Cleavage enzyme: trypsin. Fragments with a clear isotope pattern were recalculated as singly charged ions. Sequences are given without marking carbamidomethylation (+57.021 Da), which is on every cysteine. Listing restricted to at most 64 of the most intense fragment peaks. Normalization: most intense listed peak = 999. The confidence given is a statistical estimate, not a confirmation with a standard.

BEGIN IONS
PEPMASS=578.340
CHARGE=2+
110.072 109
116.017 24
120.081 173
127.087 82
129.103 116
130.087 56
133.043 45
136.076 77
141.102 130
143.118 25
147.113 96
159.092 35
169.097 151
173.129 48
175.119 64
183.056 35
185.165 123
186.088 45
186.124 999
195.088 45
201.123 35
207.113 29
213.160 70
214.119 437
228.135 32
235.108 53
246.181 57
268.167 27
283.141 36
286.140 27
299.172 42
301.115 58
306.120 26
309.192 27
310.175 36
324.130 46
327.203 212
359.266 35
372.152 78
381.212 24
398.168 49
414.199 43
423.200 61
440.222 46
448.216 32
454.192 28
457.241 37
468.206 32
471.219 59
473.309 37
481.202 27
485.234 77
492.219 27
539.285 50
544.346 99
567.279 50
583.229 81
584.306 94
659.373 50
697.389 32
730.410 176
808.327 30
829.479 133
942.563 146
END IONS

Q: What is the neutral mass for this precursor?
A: Mass (neutral) 1154.665 Da, computed as (m/z − 1.00728) × 2.

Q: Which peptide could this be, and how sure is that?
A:
* NVLVADANIVK [firm]

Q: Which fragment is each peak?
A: [(147.113, "y1"), (246.181, "y2"), (359.266, "y3"), (473.309, "y4"), (544.346, "y5"), (659.373, "y6"), (730.410, "y7"), (829.479, "y8"), (942.563, "y9"), (214.119, "b2"), (327.203, "b3"), (129.103, "y1-H2O"), (130.087, "y1-NH3"), (309.192, "b3-H2O"), (310.175, "b3-NH3"), (186.124, "a2"), (185.165, "internal VL-CO"), (186.088, "internal AN"), (213.160, "internal VL"), (228.135, "internal NI"), (286.140, "internal VAD"), (299.172, "internal ANI"), (301.115, "internal DAN"), (372.152, "internal ADAN"), (414.199, "internal DANI")]

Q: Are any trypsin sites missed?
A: None present.

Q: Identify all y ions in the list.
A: y1, y2, y3, y4, y5, y6, y7, y8 and y9.

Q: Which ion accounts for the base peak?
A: That's a2 at m/z 186.124, in other words the first 2 residues (NV), charge 1+, minus CO.

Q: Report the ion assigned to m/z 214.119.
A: It is b2 at m/z 214.119: the first 2 residues (NV), charge 1+.